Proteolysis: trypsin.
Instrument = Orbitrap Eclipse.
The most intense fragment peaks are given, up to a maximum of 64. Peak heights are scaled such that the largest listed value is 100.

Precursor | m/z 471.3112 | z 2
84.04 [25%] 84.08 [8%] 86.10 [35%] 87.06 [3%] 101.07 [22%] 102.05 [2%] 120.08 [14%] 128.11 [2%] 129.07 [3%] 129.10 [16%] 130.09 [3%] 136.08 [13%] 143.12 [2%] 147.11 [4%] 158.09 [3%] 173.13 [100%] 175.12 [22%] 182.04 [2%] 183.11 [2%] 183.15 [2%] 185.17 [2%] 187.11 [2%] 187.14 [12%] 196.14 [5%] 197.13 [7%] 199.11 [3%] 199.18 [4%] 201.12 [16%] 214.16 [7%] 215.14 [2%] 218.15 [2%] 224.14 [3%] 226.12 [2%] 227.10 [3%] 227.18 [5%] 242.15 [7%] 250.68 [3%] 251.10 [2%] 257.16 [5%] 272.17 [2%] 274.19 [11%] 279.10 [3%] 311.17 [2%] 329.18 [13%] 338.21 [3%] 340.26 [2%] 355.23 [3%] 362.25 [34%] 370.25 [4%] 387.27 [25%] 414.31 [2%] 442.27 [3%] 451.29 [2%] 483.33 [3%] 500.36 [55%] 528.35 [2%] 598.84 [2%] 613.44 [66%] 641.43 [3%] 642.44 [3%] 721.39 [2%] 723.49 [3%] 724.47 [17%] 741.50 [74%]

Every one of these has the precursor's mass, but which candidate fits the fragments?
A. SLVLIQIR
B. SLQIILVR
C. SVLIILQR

Answer: B (SLQIILVR). Matched b and y ions per candidate: 4 for A, 10 for B and 3 for C.

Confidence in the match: 0.99
Fragment matches: 175.12: y1, 274.19: y2, 387.27: y3, 500.36: y4, 250.68: y4++, 613.44: y5, 741.50: y6, 201.12: b2, 329.18: b3, 442.27: b4, 158.09: y1-NH3, 257.16: y2-NH3, 370.25: y3-NH3, 483.33: y4-NH3, 724.47: y6-NH3, 183.11: b2-H2O, 311.17: b3-H2O, 173.13: a2, 199.18: internal II-CO, 214.16: internal LQ-CO, 227.18: internal II, 242.15: internal LQ, 340.26: internal IIL, 355.23: internal LQI, 84.04: Q-NH3 immonium, 86.10: L/I immonium, 101.07: Q immonium